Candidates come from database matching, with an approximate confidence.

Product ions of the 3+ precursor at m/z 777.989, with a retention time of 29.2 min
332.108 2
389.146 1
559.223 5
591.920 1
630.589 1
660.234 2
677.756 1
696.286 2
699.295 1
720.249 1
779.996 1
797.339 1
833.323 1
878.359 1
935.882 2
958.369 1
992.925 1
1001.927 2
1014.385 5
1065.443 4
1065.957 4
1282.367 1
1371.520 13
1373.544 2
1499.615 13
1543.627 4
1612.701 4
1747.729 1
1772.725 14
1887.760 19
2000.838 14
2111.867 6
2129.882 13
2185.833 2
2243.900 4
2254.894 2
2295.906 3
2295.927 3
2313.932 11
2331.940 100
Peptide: SDELDC(+57.02)LKPMEGC(+57.02)THHC(+57.02)DK (prob. 0.99)
PTMs: carbamidomethylation on C6, carbamidomethylation on C13 and carbamidomethylation on C17; Molecular formula: C92H146N28O35S4; Explained intensity: 82%; Cleavages seen: 12 of 18; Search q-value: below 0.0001; Order not fixed by the main ion series: S1-D2, P9-E11, G12-C13, H16-D18
Ions assigned:
y4	559.223
y5	696.286
y6	797.339
y8	1014.385
y11	1371.520
y12	1499.615
y13	1612.701
y14	1772.725
y15	1887.760
y16	2000.838
y17	2129.882
y17^2+	1065.443
b3	332.108
b6	720.249
b18	2185.833
y11-NH3^2+	677.756
y17-H2O	2111.867
b15-H2O^2+	878.359
parent	2331.940
LDC(+57.02) internal	389.146

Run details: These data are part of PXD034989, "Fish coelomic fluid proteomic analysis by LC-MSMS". The protein sample was treated with trypsin for digestion. The spectra were recorded on timsTOF Pro.